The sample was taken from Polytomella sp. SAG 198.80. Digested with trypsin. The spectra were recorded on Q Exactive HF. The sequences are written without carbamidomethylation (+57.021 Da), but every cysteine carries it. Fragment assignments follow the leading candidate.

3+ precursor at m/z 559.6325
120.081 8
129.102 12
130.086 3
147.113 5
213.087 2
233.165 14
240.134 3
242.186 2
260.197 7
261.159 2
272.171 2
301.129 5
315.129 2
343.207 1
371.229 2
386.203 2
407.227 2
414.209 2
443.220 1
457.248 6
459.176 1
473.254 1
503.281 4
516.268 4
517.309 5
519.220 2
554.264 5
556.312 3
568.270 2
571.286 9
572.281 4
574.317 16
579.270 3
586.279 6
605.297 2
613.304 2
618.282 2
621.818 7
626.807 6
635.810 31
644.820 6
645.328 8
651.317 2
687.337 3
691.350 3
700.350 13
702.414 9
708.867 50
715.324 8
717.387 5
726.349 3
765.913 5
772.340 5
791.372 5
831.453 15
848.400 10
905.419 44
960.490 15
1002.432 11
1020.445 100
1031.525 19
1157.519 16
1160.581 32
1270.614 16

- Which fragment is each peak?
  y1 147.113
y2 260.197
y4 503.281
y5 574.317
y6 702.414
y7 831.453
y8 960.490
y9 1031.525
y9^2 516.268
y10 1160.581
y12^2 708.867
b2 261.159
b4 517.309
b6 717.387
b11^2 644.820
y1-18 129.102
y1-17 130.086
y2-18 242.186
y3-18 371.229
y5-18 556.312
y7-18^2 407.227
y10-17^2 572.281
y11-18 1270.614
y11-18^2 635.810
b12-18^2 700.350
a2 233.165
int. ANE 315.129
int. KQE 386.203
int. EKAN 443.220
immonium F 120.081

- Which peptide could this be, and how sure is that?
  {"FIKQEAEEKANEIK": "near certain"}

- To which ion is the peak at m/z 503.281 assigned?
  The identity of the m/z 503.281 peak is y4: the last 4 residues (NEIK), charge 1+.